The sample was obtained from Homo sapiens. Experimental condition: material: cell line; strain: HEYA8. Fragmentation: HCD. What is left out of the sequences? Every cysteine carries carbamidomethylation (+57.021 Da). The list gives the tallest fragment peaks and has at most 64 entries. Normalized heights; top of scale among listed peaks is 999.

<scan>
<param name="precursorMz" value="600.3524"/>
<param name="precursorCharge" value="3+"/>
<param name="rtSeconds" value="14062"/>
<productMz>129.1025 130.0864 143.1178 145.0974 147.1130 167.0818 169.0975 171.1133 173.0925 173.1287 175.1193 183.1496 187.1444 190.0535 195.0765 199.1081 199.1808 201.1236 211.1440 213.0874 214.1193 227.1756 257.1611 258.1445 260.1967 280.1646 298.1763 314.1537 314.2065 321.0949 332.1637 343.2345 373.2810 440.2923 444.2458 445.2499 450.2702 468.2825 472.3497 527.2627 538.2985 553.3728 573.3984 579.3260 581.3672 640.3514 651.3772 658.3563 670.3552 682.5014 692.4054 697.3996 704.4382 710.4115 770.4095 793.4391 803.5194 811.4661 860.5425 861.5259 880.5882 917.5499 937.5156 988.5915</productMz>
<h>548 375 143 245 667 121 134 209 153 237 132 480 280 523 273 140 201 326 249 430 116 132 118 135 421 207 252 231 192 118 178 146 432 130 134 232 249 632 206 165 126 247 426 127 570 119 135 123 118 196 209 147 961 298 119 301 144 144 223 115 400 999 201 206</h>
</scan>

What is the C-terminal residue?
It is lysine (K).

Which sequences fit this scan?
PLSLGIETAGGVMTVLIK
Match confidence: 99%

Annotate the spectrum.
129.10 y1-H2O, 130.09 y1-NH3, 143.12 int LG-CO, 145.10 int TA-CO, 147.11 y1, 171.11 int LG, 173.09 int TA, 173.13 int LS-CO, 183.15 a2, 187.14 y3++, 199.18 int LI-CO, 201.12 int LS, 211.14 b2, 214.12 int GGV, 227.18 int LI, 258.14 int SLG, 260.20 y2, 280.16 b3-H2O, 298.18 b3, 314.15 int VMT-H2O, 314.21 int LSL, 332.16 int VMT, 373.28 y3, 445.25 int MTVL, 450.27 b5-H2O, 468.28 b5, 472.35 y4, 553.37 a6, 573.40 y5, 581.37 b6, 692.41 b7-H2O, 704.44 y6, 710.41 b7, 793.44 b8-H2O, 917.55 y9, 988.59 y10

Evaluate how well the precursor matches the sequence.
With a calculated m/z of 600.3497, the error comes to +4.4 ppm.

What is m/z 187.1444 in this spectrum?
What appears at m/z 187.1444 is y3++, namely the last 3 residues (LIK), charge 2+.

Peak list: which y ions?
y1, y2, y3, y4, y5, y6, y9 and y10.

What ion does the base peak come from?
m/z 917.5499 represents y9, namely the last 9 residues (GGVMTVLIK), charge 1+.